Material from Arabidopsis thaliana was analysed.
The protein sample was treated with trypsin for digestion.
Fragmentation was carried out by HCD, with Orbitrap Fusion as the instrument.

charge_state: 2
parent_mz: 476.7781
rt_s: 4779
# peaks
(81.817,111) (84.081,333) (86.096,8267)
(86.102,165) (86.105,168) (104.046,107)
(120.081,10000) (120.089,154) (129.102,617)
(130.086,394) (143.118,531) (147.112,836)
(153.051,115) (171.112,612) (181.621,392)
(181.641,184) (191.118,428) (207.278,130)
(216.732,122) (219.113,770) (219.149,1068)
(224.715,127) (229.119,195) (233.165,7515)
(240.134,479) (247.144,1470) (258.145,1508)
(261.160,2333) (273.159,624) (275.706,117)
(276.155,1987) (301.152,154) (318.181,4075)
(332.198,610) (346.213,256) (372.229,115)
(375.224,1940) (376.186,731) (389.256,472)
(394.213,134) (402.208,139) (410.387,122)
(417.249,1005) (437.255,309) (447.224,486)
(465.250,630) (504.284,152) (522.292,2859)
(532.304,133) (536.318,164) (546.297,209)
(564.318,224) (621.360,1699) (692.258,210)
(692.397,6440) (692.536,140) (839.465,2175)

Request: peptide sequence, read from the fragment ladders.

For the precursor at m/z 476.7781 in charge state 2+, the neutral mass is 951.542 Da.

y ladder as read from the C-terminus, with water plus a proton (19.018) as the base:
y1 147.112: +128.094 = K
y2 276.155: +129.043 = E
y3 375.224: +99.069 = V
y4 522.292: +147.068 = F
y5 621.360: +99.068 = V
y6 692.397: +71.037 = A
y7 839.465: +147.068 = F
Delta mass, final y ion to intact peptide (MH+): 113.08 = L/I

b series from the N-terminal end, starting value H+ (1.007):
b2 261.160: +260.153 = a gap (could be F + L/I, in either order)
b3 332.198: +71.038 = A

The matched peptide reads LFAVFVEK and has a calculated mass of 951.543 Da. The mass differences alone cannot distinguish L from I.

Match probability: 99%
Peak assignments: imm K-NH3 (84.08), imm L/I (86.10), imm F (120.08), y1-H2O (129.10), y1-NH3 (130.09), internal AV-CO (143.12), y1 (147.11), internal AV (171.11), internal FA-CO (191.12), internal FA (219.11), internal VF-CO (219.15), internal VE (229.12), a2 (233.17), internal VF (247.14), y2-H2O (258.15), b2 (261.16), y2 (276.16), internal FAV (318.18), b3 (332.20), internal VFV (346.21), y3 (375.22), internal FVE (376.19), internal AVFV (417.25), internal FAVF (465.25), y4-H2O (504.28), y4 (522.29), y5 (621.36), y6 (692.40), y7 (839.47)